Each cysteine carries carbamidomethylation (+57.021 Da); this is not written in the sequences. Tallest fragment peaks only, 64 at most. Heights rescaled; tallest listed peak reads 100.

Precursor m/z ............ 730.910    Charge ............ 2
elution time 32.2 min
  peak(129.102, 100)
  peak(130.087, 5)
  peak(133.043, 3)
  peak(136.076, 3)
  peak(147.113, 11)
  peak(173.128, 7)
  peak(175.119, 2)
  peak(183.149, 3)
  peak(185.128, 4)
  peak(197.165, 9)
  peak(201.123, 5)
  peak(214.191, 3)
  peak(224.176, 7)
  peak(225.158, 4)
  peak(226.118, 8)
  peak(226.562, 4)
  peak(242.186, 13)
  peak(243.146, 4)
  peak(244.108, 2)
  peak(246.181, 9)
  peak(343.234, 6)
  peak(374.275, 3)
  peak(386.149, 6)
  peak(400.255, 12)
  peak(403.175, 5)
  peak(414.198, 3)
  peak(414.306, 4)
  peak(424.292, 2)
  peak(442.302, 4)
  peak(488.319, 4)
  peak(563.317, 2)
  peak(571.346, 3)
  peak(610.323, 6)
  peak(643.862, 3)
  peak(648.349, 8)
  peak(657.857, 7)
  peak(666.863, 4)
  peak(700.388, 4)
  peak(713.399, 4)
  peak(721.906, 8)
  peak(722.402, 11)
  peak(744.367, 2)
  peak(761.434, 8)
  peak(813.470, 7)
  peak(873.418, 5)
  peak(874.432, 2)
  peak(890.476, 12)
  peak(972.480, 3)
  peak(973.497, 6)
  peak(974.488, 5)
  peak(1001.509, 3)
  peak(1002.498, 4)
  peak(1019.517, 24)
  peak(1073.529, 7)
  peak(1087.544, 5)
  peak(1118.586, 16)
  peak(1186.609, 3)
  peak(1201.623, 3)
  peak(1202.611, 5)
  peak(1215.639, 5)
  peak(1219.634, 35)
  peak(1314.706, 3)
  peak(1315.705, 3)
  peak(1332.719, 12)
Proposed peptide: KLTVEELCNKVK, 99%
Modified residues: only the fixed ones | Chemical formula: C63H113N17O20S | Theoretical neutral mass: 1459.8069 Da | Share of listed intensity explained: 81% | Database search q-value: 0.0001 | From protein: Methenyl tetrahydrofolate cyclohydrolase (Ferpe_1443, H9UDC1) | Protein's organism: Fervidobacterium pennivorans | Observed mass: 1459.805 Da | Order not fixed by the main ion series: none
Peak assignments: 147.11 -> y1 | 246.18 -> y2 | 374.28 -> y3 | 488.32 -> y4 | 648.35 -> y5 | 761.43 -> y6 | 890.48 -> y7 | 1019.52 -> y8 | 1118.59 -> y9 | 1219.63 -> y10 | 610.32 -> y10^2+ | 1332.72 -> y11 | 666.86 -> y11^2+ | 242.19 -> b2 | 343.23 -> b3 | 442.30 -> b4 | 571.35 -> b5 | 700.39 -> b6 | 813.47 -> b7 | 973.50 -> b8 | 1087.54 -> b9 | 1215.64 -> b10 | 1314.71 -> b11 | 657.86 -> b11^2+ | 129.10 -> y1-H2O | 130.09 -> y1-NH3 | 1001.51 -> y8-H2O | 1002.50 -> y8-NH3 | 1201.62 -> y10-H2O | 1202.61 -> y10-NH3 | 224.18 -> b2-H2O | 225.16 -> b2-NH3 | 424.29 -> b4-H2O | 214.19 -> a2 | 414.31 -> a4 | 721.91 -> parent-H2O^2+ | 722.40 -> parent-NH3^2+ | 173.13 -> int TV-CO | 201.12 -> int TV | 243.15 -> int NK | 403.18 -> int CNK | 133.04 -> imm. C(cam) | 1315.71 -> b11 isotope

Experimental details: Organism of origin: Fervidobacterium pennivorans DSM 9078. Sample conditions: strain: DSM 9078; genome: CP003260. Proteins were cut into peptides with trypsin. Acquisition was done on Orbitrap Exploris 480.